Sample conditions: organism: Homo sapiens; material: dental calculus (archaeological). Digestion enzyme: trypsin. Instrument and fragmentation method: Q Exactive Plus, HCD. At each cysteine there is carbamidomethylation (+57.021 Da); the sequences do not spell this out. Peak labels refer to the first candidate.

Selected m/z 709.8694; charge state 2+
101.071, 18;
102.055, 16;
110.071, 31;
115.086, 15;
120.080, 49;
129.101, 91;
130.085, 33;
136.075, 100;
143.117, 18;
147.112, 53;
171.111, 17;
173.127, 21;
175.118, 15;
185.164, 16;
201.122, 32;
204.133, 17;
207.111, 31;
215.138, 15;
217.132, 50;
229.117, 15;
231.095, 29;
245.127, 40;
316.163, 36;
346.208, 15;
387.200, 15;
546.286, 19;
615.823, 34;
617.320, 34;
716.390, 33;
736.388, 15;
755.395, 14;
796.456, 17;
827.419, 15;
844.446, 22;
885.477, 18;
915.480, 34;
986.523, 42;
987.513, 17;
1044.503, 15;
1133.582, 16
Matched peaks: {"101.071": "imm Q", "102.055": "imm E", "120.080": "imm F", "129.101": "y1-H2O", "130.085": "y1-NH3", "147.112": "y1", "204.133": "y2", "316.163": "internal-PFA", "346.208": "y4", "387.200": "internal-PFAA", "546.286": "y6", "615.823": "y13^2", "617.320": "y7", "716.390": "y8", "827.419": "y9-NH3", "844.446": "y9", "915.480": "y10", "986.523": "y11", "1133.582": "y12"}
Top hit: STPFAAQVAAEAAGK, probability 0.99
Chemical formula: C62H99N17O21
Precursor error: +2.9 ppm
Cleavages seen: 11 of 14
Precursor neutral mass: 1417.724 Da